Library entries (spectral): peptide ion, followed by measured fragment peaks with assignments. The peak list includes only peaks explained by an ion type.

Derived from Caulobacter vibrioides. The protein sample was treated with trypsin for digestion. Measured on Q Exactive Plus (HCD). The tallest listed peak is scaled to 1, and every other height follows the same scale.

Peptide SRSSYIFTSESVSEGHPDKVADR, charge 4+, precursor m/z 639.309
pk 189.09 0.11 [TS internal]; pk 195.09 0.07 [GH internal]; pk 199.07 0.08 [SE-H2O internal]; pk 217.08 0.14 [SE internal]; pk 361.18 0.10 [y3];
pk 400.72 0.11 [y7 2+]; pk 411.16 0.07 [SEGH internal]; pk 460.25 0.08 [y4]; pk 497.76 0.15 [y9 2+]; pk 553.27 0.11 [y10-H2O 2+];
pk 581.27 0.62 [b5]; pk 588.35 0.20 [y5]; pk 605.79 0.53 [y11 2+]; pk 655.33 0.26 [y12 2+]; pk 666.35 0.29 [a6];
pk 694.35 1.00 [b6]; pk 698.84 0.57 [y13 2+]; pk 754.36 0.11 [y14-H2O 2+]; pk 763.37 0.23 [y14 2+]; pk 797.88 0.09 [y15-H2O 2+];
pk 800.43 0.87 [y7]; pk 806.88 0.54 [y15 2+]; pk 813.43 0.11 [a7]; pk 841.42 0.47 [b7]; pk 857.40 0.30 [y16 2+];
pk 930.94 0.11 [y17 2+]; pk 937.48 0.08 [y8]; pk 942.47 0.07 [b8]; pk 994.50 0.18 [y9]; pk 1011.48 0.08 [b9-H2O];
pk 1210.58 0.14 [y11]
Assignment confidence: 0.99

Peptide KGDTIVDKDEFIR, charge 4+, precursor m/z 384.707
pk 120.08 0.38 [imm F]; pk 169.10 0.13 [b2-NH3]; pk 175.12 0.55 [y1]; pk 187.11 0.14 [VD-CO internal]; pk 192.60 0.04 [b4-H2O 2+];
pk 215.10 0.15 [VD internal]; pk 244.13 0.14 [DK internal]; pk 283.14 0.06 [b3-H2O]; pk 284.12 0.05 [b3-NH3]; pk 288.20 0.11 [y2];
pk 301.15 0.18 [b3]; pk 374.20 0.04 [a4]; pk 395.71 0.15 [y6-NH3 2+]; pk 402.20 0.47 [b4]; pk 404.22 0.39 [y6 2+];
pk 435.27 0.18 [y3]; pk 452.73 0.17 [y7-H2O 2+]; pk 461.73 0.50 [y7 2+]; pk 497.27 0.05 [b5-H2O]; pk 502.27 0.06 [y8-H2O 2+];
pk 502.76 0.04 [y8-NH3 2+]; pk 511.27 0.39 [y8 2+]; pk 515.28 0.14 [b5]; pk 546.30 0.06 [y4-H2O]; pk 564.31 0.42 [y4];
pk 679.34 1.00 [y5]; pk 807.43 0.27 [y6]; pk 922.46 0.29 [y7]
Assignment confidence: 0.99

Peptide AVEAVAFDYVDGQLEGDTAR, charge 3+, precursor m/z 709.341
pk 171.11 0.63 [b2]; pk 173.06 0.06 [DG internal]; pk 173.09 0.03 [TA internal]; pk 175.12 0.18 [y1]; pk 186.09 0.13 [GQ internal];
pk 191.12 0.04 [AF-CO internal]; pk 201.09 0.12 [EA internal]; pk 215.14 0.05 [LE-CO internal]; pk 219.11 0.06 [AF internal]; pk 242.15 0.04 [QL internal];
pk 243.13 0.05 [LE internal]; pk 246.16 0.14 [y2]; pk 251.10 0.15 [DY-CO internal]; pk 263.10 0.04 [FD internal]; pk 272.12 0.04 [VDG internal];
pk 279.10 0.15 [DY internal]; pk 282.14 0.13 [b3-H2O]; pk 300.15 0.50 [b3]; pk 301.11 0.14 [DGQ internal]; pk 330.18 0.03 [y3-NH3];
pk 334.14 0.27 [AFD internal]; pk 343.20 0.05 [a4]; pk 347.20 0.43 [y3]; pk 353.18 0.10 [b4-H2O]; pk 371.19 0.62 [b4];
pk 378.17 0.15 [DYV internal]; pk 426.17 0.11 [FDY internal]; pk 433.21 0.06 [VAFD internal]; pk 462.23 0.12 [y4]; pk 470.26 0.25 [b5];
pk 497.20 0.06 [AFDY internal]; pk 519.25 0.87 [y5]; pk 541.30 0.16 [b6]; pk 630.28 0.11 [y6-H2O]; pk 631.27 0.04 [y6-NH3];
pk 648.29 1.00 [y6]; pk 688.37 0.03 [b7]; pk 761.38 0.56 [y7]; pk 872.42 0.05 [y8-NH3]; pk 889.44 0.12 [y8];
pk 946.46 0.42 [y9]; pk 966.45 0.05 [b9]; pk 1043.47 0.05 [y10-H2O]; pk 1044.47 0.11 [y10-NH3]; pk 1061.49 0.72 [y10];
pk 1160.55 0.22 [y11]; pk 1323.61 0.09 [y12]; pk 1438.65 0.05 [y13]
Assignment confidence: 0.99